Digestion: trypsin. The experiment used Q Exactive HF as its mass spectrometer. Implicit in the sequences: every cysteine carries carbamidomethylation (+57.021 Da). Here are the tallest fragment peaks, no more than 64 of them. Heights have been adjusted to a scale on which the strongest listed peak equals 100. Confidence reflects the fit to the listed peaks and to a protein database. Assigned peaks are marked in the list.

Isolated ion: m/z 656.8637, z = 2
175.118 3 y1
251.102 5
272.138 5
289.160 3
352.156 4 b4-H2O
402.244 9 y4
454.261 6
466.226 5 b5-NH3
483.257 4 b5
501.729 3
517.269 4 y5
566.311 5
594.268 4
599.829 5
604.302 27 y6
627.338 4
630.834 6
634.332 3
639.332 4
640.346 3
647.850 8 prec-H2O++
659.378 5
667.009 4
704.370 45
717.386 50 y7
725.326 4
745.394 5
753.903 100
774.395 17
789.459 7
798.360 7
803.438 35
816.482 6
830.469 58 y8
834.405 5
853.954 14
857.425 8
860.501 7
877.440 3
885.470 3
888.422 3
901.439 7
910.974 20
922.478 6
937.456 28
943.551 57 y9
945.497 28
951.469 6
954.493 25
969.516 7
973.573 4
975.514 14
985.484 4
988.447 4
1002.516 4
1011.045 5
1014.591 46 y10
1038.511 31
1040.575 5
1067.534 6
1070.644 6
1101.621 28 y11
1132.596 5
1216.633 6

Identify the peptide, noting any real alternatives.
NPSALLLSDVGAR (confident, 99%)

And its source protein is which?
Imidazole glycerol phosphate synthase hisHF (PPAR00522_LOCUS16268, A0A7S0V8H8, Polytomella parva), residues 168 to 180.

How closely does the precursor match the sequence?
m/z (calc) = 656.8646; error = -1.4 ppm.

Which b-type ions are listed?
b5.

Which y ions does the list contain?
y1, y4, y5, y6, y7, y8, y9, y10 and y11.